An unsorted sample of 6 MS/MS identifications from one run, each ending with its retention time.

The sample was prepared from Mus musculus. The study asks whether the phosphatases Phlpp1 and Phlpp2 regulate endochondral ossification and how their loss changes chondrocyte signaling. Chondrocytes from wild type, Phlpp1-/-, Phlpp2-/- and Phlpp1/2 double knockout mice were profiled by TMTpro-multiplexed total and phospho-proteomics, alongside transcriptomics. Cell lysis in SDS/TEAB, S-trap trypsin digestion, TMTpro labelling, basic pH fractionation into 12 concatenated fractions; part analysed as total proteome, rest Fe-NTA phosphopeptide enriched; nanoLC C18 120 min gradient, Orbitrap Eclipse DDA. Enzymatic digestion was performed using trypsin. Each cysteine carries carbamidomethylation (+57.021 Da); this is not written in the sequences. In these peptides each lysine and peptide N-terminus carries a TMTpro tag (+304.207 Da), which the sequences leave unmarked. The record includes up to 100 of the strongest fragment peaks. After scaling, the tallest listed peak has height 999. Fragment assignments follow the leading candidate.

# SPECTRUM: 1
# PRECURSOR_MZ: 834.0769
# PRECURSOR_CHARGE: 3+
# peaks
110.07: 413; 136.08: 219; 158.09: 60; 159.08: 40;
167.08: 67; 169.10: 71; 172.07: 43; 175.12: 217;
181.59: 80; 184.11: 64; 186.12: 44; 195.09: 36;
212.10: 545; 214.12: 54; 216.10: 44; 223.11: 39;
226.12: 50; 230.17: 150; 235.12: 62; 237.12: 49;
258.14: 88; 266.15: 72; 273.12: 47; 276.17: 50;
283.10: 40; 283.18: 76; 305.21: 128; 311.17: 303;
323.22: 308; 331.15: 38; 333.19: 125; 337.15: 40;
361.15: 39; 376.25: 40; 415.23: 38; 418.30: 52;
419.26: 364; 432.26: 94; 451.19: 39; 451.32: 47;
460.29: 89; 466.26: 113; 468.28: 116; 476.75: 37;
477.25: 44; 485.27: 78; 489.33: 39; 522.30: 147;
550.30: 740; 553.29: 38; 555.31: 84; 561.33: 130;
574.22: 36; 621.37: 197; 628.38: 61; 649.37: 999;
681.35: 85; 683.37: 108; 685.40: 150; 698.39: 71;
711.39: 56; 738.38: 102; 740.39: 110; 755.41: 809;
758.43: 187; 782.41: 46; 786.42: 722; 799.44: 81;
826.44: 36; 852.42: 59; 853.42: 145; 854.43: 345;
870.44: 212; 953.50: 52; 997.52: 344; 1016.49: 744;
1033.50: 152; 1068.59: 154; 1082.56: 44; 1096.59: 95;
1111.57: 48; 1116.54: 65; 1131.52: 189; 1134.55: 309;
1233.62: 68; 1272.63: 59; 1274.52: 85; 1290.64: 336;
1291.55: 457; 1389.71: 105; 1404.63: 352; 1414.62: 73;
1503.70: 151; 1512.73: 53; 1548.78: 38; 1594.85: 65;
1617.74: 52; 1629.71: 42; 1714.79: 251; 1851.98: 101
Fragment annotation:
- 175.12: y1
- 276.17: y2
- 333.19: y3
- 432.26: y4
- 628.38: y6
- 685.40: y7
- 799.44: y8
- 1016.49: y10
- 1131.52: y11
- 1291.55: y12
- 1404.63: y13
- 1503.70: y14
- 1617.74: y15
- 1714.79: y16
- 419.26: b1
- 550.30: b2
- 649.37: b3
- 786.42: b4
- 997.52: b6
- 1096.59: b7
- 158.09: y1-NH3
- 415.23: y4-NH3
- 782.41: y8-NH3
- 1274.52: y12-NH3
- 522.30: a2
- 621.37: a3
- 758.43: a4
- 1068.59: a7
- 159.08: internal GT
- 172.07: internal NG
- 184.11: internal PN-CO
- 186.12: internal NV-CO
- 212.10: internal PN
- 214.12: internal NV
- 235.12: internal HP
- 311.17: internal PNV
- 110.07: H immonium
- 305.21: whole tag
Best match: NMVHPNVICDGCNGPVVGTR
ID confidence: 99%
Alternatives: none in contention
RT (min): 65.5

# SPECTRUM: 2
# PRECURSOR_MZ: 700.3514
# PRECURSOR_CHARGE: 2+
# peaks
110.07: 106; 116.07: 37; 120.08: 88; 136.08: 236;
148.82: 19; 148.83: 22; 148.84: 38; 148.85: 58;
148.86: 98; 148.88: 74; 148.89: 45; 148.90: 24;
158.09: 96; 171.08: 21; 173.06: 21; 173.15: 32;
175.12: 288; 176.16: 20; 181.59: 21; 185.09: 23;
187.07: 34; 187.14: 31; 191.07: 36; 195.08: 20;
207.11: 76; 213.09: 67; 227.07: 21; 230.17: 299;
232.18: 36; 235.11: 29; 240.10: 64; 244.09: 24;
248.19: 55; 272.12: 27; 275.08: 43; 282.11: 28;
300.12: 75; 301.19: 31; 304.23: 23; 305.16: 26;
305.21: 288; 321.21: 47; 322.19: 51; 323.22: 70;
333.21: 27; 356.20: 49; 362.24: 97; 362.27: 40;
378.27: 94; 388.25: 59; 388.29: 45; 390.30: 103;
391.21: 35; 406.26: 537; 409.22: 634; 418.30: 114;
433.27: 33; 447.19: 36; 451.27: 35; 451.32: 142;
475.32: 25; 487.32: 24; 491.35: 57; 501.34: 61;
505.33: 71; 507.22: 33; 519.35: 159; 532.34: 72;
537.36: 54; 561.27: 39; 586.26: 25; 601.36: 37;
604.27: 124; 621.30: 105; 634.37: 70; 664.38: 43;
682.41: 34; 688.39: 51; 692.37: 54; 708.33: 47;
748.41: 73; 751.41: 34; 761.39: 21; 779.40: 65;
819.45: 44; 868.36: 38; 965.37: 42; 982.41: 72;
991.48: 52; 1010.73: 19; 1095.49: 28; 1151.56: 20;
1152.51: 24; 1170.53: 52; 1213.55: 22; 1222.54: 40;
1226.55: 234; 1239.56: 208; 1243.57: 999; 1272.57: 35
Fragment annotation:
- 175.12: y1
- 322.19: y2
- 409.22: y3
- 621.30: y5
- 708.33: y6
- 868.36: y7
- 982.41: y8
- 418.30: b1
- 532.34: b2
- 692.37: b3
- 779.40: b4
- 991.48: b6
- 158.09: y1-NH3
- 305.16: y2-NH3
- 391.21: y3-H2O
- 507.22: y4-NH3
- 604.27: y5-NH3
- 965.37: y8-NH3
- 761.39: b4-H2O
- 390.30: a1
- 664.38: a3
- 751.41: a4
- 282.11: internal SPD-H2O
- 300.12: internal SPD
- 447.19: internal PDSF
- 120.08: F immonium
- 305.21: whole tag
Best match: LNCSPDSFR
ID confidence: 99%
Alternatives: none in contention
RT (min): 59.8

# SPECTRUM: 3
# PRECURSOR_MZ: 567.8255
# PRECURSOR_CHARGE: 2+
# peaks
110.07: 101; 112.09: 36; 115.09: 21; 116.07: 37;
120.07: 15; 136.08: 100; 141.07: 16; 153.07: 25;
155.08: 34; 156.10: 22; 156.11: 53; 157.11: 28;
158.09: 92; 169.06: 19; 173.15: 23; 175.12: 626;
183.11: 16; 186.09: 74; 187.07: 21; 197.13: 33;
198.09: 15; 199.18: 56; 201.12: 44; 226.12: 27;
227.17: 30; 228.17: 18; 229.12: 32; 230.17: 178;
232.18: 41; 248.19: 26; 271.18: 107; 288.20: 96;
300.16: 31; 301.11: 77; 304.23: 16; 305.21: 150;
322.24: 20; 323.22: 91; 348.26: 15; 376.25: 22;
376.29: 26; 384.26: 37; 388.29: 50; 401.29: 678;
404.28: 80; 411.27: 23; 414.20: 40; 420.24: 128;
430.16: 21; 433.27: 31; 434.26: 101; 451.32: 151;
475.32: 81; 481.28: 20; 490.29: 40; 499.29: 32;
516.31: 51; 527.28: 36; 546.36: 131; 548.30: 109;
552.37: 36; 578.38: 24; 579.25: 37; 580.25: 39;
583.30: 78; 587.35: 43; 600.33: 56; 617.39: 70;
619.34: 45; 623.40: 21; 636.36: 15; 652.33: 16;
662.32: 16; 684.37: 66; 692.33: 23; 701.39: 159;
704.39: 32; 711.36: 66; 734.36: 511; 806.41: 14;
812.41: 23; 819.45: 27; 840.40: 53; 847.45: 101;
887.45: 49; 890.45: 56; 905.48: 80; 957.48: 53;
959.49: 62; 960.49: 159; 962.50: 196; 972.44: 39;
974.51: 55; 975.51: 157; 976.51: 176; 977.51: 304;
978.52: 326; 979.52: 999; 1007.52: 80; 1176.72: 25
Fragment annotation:
- 175.12: y1
- 288.20: y2
- 401.29: y3
- 516.31: y4
- 587.35: y5
- 701.39: y6
- 434.26: b1
- 548.30: b2
- 619.34: b3
- 734.36: b4
- 847.45: b5
- 157.11: y1-H2O
- 158.09: y1-NH3
- 271.18: y2-NH3
- 384.26: y3-NH3
- 499.29: y4-NH3
- 684.37: y6-NH3
- 819.45: a5
- 301.11: internal NAD
- 414.20: internal NADI
- 112.09: R-NH3 immonium
- 305.21: whole tag
Best match: ENADIIR
ID confidence: 99%
Alternatives: none in contention
RT (min): 48.9

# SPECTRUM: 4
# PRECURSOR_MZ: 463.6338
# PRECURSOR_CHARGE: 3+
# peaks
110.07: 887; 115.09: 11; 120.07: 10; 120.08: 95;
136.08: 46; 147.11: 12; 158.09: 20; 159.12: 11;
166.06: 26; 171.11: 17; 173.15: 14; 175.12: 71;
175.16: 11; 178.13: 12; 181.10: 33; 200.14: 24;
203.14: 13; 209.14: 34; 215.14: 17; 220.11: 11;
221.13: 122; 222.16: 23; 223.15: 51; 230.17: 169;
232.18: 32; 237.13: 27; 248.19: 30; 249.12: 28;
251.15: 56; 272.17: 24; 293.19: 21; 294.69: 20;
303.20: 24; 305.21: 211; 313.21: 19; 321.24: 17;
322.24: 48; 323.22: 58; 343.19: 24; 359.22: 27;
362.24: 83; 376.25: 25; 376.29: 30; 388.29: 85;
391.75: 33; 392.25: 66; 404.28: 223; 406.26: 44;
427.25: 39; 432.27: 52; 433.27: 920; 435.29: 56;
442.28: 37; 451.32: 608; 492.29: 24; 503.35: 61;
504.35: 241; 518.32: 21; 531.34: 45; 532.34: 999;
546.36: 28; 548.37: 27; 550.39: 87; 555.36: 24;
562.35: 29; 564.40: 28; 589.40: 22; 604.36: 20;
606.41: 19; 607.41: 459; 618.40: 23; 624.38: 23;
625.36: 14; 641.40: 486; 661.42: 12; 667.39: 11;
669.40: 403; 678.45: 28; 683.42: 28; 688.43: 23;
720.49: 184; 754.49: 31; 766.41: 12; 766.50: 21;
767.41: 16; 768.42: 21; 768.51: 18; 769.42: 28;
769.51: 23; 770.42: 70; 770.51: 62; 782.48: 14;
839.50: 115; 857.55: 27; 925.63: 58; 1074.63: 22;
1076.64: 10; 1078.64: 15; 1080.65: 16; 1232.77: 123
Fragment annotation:
- 451.32: y1
- 550.39: y2
- 607.41: y3
- 720.49: y4
- 857.55: y5
- 433.27: b1
- 532.34: b2
- 669.40: b3
- 782.48: b4
- 391.75: b4²⁺
- 839.50: b5
- 589.40: y3-H2O
- 504.35: a2
- 641.40: a3
- 754.49: a4
- 171.11: internal LG
- 209.14: internal VH-CO
- 223.15: internal HL-CO
- 237.13: internal VH
- 251.15: internal HL
- 110.07: H immonium
- 305.21: whole tag
Best match: QVHLGVK
ID confidence: 99%
Alternatives: none in contention
RT (min): 58.1

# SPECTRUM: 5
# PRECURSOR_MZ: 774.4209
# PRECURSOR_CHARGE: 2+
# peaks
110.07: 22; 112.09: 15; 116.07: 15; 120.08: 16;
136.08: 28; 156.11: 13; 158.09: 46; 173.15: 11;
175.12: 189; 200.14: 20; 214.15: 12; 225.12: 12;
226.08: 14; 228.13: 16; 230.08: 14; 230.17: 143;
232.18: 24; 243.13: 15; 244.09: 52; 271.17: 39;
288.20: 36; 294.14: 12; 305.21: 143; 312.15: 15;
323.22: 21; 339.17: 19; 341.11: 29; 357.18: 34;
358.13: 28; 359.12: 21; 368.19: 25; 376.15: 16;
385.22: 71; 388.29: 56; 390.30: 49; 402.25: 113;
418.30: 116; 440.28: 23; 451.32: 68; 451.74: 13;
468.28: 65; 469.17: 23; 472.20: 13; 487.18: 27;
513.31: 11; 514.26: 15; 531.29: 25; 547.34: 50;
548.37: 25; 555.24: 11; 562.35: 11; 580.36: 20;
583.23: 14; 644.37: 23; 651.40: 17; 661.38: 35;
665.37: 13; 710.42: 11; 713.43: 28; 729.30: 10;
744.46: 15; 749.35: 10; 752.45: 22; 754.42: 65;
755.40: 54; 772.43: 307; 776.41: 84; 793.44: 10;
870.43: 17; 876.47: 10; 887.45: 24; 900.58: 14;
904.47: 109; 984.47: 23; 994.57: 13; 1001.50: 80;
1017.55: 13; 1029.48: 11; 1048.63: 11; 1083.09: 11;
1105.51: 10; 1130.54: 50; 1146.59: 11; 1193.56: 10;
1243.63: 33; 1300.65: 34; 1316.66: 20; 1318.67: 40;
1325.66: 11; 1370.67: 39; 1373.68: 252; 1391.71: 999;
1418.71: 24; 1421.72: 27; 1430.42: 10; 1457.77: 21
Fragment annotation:
- 175.12: y1
- 288.20: y2
- 402.25: y3
- 531.29: y4
- 644.37: y5
- 772.43: y6
- 887.45: y7
- 1001.50: y8
- 1130.54: y9
- 418.30: b1
- 547.34: b2
- 661.38: b3
- 776.41: b4
- 904.47: b5
- 1017.55: b6
- 1146.59: b7
- 158.09: y1-NH3
- 271.17: y2-NH3
- 385.22: y3-NH3
- 514.26: y4-NH3
- 754.42: y6-H2O
- 755.40: y6-NH3
- 870.43: y7-NH3
- 984.47: y8-NH3
- 390.30: a1
- 876.47: a5
- 341.11: internal END-H2O
- 357.18: internal DQI
- 358.13: internal NDQ
- 359.12: internal END
- 487.18: internal ENDQ
- 112.09: R-NH3 immonium
- 305.21: whole tag
Best match: LENDQIENLR
ID confidence: 99%
Alternatives: none in contention
Probably co-isolated: YKPESDELTAEK (3+), giving y1 451.32, y2 580.36, y3 651.40, y4 752.45, b2 900.58, y6 994.57, b7 1457.77
RT (min): 68.6

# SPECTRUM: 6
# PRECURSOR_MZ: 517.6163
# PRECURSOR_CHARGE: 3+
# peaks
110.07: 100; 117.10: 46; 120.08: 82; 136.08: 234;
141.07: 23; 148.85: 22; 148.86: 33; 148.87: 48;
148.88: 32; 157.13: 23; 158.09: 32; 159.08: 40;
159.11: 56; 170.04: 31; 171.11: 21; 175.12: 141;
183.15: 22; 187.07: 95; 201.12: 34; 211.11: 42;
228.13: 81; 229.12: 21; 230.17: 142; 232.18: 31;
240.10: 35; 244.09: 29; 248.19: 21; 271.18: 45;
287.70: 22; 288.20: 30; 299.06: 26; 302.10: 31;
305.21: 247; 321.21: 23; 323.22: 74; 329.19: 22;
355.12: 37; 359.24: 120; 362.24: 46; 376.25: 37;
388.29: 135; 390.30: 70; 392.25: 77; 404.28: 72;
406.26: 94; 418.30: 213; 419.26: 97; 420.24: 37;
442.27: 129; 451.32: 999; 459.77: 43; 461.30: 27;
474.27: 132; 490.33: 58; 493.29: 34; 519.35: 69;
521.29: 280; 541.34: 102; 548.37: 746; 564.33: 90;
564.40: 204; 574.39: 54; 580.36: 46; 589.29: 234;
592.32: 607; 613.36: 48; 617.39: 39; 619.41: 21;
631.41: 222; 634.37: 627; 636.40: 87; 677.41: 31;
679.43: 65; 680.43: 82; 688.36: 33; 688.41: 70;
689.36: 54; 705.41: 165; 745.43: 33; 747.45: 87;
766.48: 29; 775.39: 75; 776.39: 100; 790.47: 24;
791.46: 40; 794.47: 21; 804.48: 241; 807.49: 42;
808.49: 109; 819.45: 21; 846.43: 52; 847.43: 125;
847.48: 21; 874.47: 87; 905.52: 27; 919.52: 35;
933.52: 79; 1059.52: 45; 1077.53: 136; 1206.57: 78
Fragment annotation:
- 175.12: y1
- 288.20: y2
- 359.24: y3
- 474.27: y4
- 589.29: y5
- 688.36: y6
- 775.39: y7
- 846.43: y8
- 392.25: b1
- 521.29: b2
- 592.32: b3
- 705.41: b4
- 158.09: y1-NH3
- 271.18: y2-NH3
- 493.29: a2
- 564.33: a3
- 677.41: a4
- 302.10: internal DDA
- 305.21: whole tag
Best match: SEAIASVDDAIR
ID confidence: 99%
Alternatives: none in contention
RT (min): 75.1